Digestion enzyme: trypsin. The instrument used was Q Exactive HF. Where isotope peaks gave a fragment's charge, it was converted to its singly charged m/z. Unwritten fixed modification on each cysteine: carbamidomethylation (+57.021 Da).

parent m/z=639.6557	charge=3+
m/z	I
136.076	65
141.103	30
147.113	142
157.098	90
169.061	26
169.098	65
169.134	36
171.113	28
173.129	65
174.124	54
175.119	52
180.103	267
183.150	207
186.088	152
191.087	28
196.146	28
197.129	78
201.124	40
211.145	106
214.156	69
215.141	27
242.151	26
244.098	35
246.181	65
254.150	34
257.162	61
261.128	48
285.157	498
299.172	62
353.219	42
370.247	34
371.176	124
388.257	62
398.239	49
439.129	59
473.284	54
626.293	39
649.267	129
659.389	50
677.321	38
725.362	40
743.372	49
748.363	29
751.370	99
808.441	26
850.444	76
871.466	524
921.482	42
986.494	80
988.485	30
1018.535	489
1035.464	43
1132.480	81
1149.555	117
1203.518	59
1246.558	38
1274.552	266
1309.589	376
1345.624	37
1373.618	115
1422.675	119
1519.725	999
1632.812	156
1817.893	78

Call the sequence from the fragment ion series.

The precursor at m/z 639.6557 with charge 3+ has a neutral mass of 1915.945 Da.

For the y series, read from the C-terminus and start from water plus a proton (19.018):
y1 147.113: +128.095 = K
y2 246.181: +99.068 = V
y4 388.257: +142.076 = maybe A + A
y6 659.389: +271.132 = a gap consistent with D + R
y8 871.466: +212.077 = a gap consistent with D + P
y9 986.494: +115.028 = D
y10 1149.555: +163.061 = Y
y11 1309.589: +160.034 = C(+57.02)
y12 1422.675: +113.086 = L/I
y13 1519.725: +97.050 = P
y14 1632.812: +113.087 = L/I
y16 1817.893: +185.081 = a gap consistent with A + N, or G + Q
From the last y ion up to MH+: 99.06 = V

b-ion ladder, read starting at the N-terminus, from a single proton (1.007):
b? 157.098: +156.091 = a gap consistent with R, or G + V
b? 285.157: +128.059 = Q
b? 398.239: +113.082 = L/I

b 157.098 plus y 1817.893 differs from the neutral mass plus two protons by 57.03 = G

Combined: VGQLPLCYD[212.077 Da][271.132 Da][142.076 Da]VK. These steps give only the mass of each gap. L is written for L/I.

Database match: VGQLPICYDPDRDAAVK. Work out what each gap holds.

PD weighs 212.080, for the gap of 212.077.
RD weighs 271.128, for the gap of 271.132.
AA weighs 142.074, for the gap of 142.076.
Peptide mass: 1915.946 Da (calculated).

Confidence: secure, 99%
Peak labels: 1519.725: y13, 871.466: y8, 285.157: b3, 1309.589: y11, 183.150: LP-CO internal, 1632.812: y14, 186.088: GQ internal, 147.113: y1, 649.267: PICYD internal, 371.176: PIC internal, 1422.675: y12, 1149.555: y10, 211.145: LP internal, 157.098: b2, 986.494: y9, 1817.893: y16, 214.156: QL-CO internal, 246.181: y2, 136.076: imm Y, 388.257: y4, 299.172: GQL internal, 257.162: a3, 439.129: CYD internal, 659.389: y6, 398.239: b4, 626.293: PDRDAA internal, 370.247: y4-H2O, 171.113: AV internal, 242.151: QL internal